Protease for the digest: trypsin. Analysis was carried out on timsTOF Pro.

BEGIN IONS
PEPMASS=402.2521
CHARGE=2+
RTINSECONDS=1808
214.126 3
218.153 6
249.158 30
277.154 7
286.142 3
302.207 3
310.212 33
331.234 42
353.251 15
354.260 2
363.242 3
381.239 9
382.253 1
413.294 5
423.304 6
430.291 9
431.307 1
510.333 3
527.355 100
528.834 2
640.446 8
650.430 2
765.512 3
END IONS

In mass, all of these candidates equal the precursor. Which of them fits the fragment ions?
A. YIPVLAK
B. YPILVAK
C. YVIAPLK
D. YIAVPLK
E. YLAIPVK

A, i.e. YIPVLAK.

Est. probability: 0.95
Annotation:
y2 218.153
a2 249.158
b2 277.154
int(IPV) 310.212
y3 331.234
y5-NH3 510.333
y5 527.355
y6 640.446